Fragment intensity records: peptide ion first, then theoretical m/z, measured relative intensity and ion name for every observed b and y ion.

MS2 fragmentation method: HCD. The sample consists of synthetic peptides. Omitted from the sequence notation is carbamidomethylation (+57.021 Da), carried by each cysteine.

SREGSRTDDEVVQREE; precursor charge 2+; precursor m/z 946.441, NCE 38
244.140(1200) = b2
373.183(1400) = b3
433.204(1600) = y3
445.210(700) = b8 2+
502.723(1899) = b9 2+
517.237(700) = b5
561.263(1300) = y4
567.245(800) = b10 2+
616.779(800) = b11 2+
660.331(1100) = y5
673.338(800) = b6
730.342(600) = b13 2+
759.400(3401) = y6
760.353(1200) = y13 2+
808.393(800) = b14 2+
824.874(600) = y14 2+
872.914(2100) = b15 2+
888.442(10000) = y7
889.412(5000) = b8
1003.469(8198) = y8
1004.439(3401) = b9
1118.496(1400) = y9
1219.544(1200) = y10

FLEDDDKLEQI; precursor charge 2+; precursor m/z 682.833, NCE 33
132.102(3201) = y1
260.160(2200) = y2
261.160(10000) = b2
630.382(1200) = y5
745.409(1400) = y6
860.436(1300) = y7
863.378(1100) = b7
975.463(3799) = y8
976.462(2400) = b8
1104.505(6699) = y9
1105.505(4900) = b9

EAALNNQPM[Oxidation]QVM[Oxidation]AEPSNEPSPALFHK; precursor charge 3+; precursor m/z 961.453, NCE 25
147.113(200) = y1
201.087(1100) = b2
272.124(2500) = b3
284.172(500) = y2
385.208(900) = b4
431.240(500) = y3
448.753(900) = y8 2+
499.251(600) = b5
544.324(200) = y4
570.296(200) = y10 2+
613.294(600) = b6
613.812(200) = y11 2+
662.338(6802) = y12 2+
712.414(900) = y6
726.859(400) = y13 2+
741.353(2000) = b7
762.378(500) = y14 2+
799.446(200) = y7
835.896(1400) = y15 2+
885.430(600) = y16 2+
896.499(3301) = y8
949.459(400) = y17 2+
985.441(200) = b9
1022.977(400) = y18 2+
1025.542(400) = y9
1071.503(10000) = y19 2+
1113.499(200) = b10
1135.533(900) = y20 2+
1139.584(300) = y10
1192.554(2300) = y21 2+
1212.568(500) = b11
1226.616(300) = y11
1249.576(3000) = y22 2+
1306.118(500) = y23 2+
1323.669(4099) = y12
1341.636(200) = y24 2+
1359.603(200) = b12
1430.640(200) = b13
1452.712(200) = y13
1523.749(200) = y14
1559.683(700) = b14
1670.784(300) = y15

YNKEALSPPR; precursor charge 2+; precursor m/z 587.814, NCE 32
175.119(700) = y1
272.172(400) = y2
278.114(1801) = b2
369.224(4099) = y3
406.208(600) = b3
449.261(4900) = y8 2+
456.257(4900) = y4
506.283(2100) = y9 2+
535.251(2000) = b4
569.341(3899) = y5
606.288(800) = b5
640.378(9302) = y6
719.372(500) = b6
769.420(10000) = y7
806.404(500) = b7
897.515(3701) = y8

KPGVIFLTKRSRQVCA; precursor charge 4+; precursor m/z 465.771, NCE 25
226.155(167) = b2
250.086(167) = y2
369.201(167) = y9 3+
382.245(1833) = b4
406.896(500) = y10 3+
455.919(1333) = y11 3+
493.614(167) = y12 3+
495.329(2167) = b5
502.775(500) = y8 2+
537.667(167) = b14 3+
545.643(333) = y14 3+
553.298(4834) = y9 2+
577.994(10000) = y15 3+
591.010(500) = b15 3+
609.840(4666) = y10 2+
642.397(1333) = b6
683.375(3501) = y11 2+
739.917(833) = y12 2+
789.451(333) = y13 2+
817.962(667) = y14 2+

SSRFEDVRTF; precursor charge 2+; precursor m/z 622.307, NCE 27
166.086(400) = y1
175.071(200) = b2
267.134(400) = y2
331.172(300) = b3
423.235(200) = y3
489.244(1100) = b8 2+
522.303(9902) = y4
539.767(700) = b9 2+
607.283(700) = b5
637.330(400) = y5
722.310(10000) = b6
766.373(300) = y6
821.379(200) = b7
913.441(800) = y7

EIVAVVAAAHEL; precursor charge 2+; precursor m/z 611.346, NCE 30
132.102(1000) = y1
243.134(9502) = b2
261.145(100) = y2
342.202(4099) = b3
355.695(300) = y7 2+
398.203(6299) = y3
405.229(200) = y8 2+
413.239(4600) = b4
469.241(2400) = y4
512.308(1899) = b5
540.278(3101) = y5
611.315(8101) = y6
682.413(200) = b7
710.383(10000) = y7
809.452(5200) = y8
880.489(5801) = y9
961.547(300) = b10
979.557(3999) = y10

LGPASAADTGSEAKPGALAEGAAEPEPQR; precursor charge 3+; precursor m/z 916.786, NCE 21
339.203(3333) = b4
400.230(1667) = y3
497.272(3333) = b6
568.309(1667) = b7
626.326(10000) = y5
746.873(5000) = y15 2+
755.368(3333) = y6
810.921(1667) = y16 2+
826.405(3333) = y7
833.426(1667) = b19 2+
846.439(1667) = y17 2+
897.947(5000) = b20 2+
954.464(5000) = y9
961.976(1667) = b22 2+
982.987(3333) = y20 2+
997.495(3333) = b23 2+
1033.511(3333) = y21 2+
1062.016(5000) = b24 2+
1091.025(5000) = y22 2+
1126.543(5000) = y23 2+
1162.062(3333) = y24 2+
1205.578(3333) = y25 2+

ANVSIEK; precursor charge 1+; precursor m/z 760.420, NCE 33
147.113(2142) = y1
186.087(10000) = b2
276.155(5356) = y2
285.156(5479) = b3
372.188(6665) = b4
389.239(4048) = y3
476.271(7739) = y4
485.272(1190) = b5
575.340(2500) = y5
689.383(952) = y6

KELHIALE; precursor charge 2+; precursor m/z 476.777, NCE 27
148.060(5498) = y1
254.648(300) = b4 2+
258.145(200) = b2
261.145(7202) = y2
311.190(2400) = b5 2+
332.182(1100) = y3
346.708(10000) = b6 2+
371.229(700) = b3
403.250(7002) = b7 2+
445.266(500) = y4
508.288(2900) = b4
582.325(600) = y5
621.372(2100) = b5
692.409(4700) = b6
695.409(400) = y6
805.493(1400) = b7
824.451(500) = y7

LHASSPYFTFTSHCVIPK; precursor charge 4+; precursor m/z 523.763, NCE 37
147.113(1899) = y1
244.166(10000) = y2
251.150(3999) = b2
297.156(600) = b6 2+
322.187(2200) = b3
357.250(700) = y3
377.207(400) = y6 2+
409.219(600) = b4
420.723(400) = y7 2+
456.318(100) = y4
471.247(900) = y8 2+
496.251(5298) = b5
544.781(800) = y9 2+
579.268(100) = b15 3+
593.304(900) = b6
595.305(600) = y10 2+
616.349(700) = y5
660.321(200) = y17 3+
668.840(300) = y11 2+
670.320(200) = b12 2+
753.408(500) = y6
756.367(1700) = b7
840.440(700) = y7
903.436(100) = b8
941.487(1000) = y8
1088.556(300) = y9
1189.603(100) = y10

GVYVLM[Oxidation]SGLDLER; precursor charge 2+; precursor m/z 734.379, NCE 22
157.097(600) = b2
175.119(1300) = y1
304.162(1500) = y2
320.160(8999) = b3
417.246(1400) = y3
419.229(7100) = b4
468.726(300) = y8 2+
525.268(2100) = y9 2+
532.313(2900) = b5
574.803(2600) = y10 2+
645.357(1100) = y5
656.334(10000) = y11 2+
679.348(2700) = b6
702.378(5698) = y6
705.869(100) = y12 2+
766.380(1400) = b7
789.410(6099) = y7
823.402(300) = b8
936.445(8198) = y8
1049.530(8301) = y9
1051.513(400) = b10
1148.598(2500) = y10
1164.597(400) = b11
1293.640(400) = b12
1311.661(600) = y11

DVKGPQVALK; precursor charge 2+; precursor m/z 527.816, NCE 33
147.113(2300) = y1
215.103(700) = b2
260.197(1300) = y2
313.169(200) = b6 2+
328.211(200) = y6 2+
331.234(1300) = y3
343.198(100) = b3
362.703(300) = b7 2+
398.222(200) = b8 2+
400.219(700) = b4
420.769(7500) = y8 2+
430.302(800) = y4
470.303(1899) = y9 2+
558.361(200) = y5
625.330(800) = b6
655.414(2200) = y6
712.435(10000) = y7
724.399(700) = b7
795.436(700) = b8
840.530(3101) = y8
908.520(200) = b9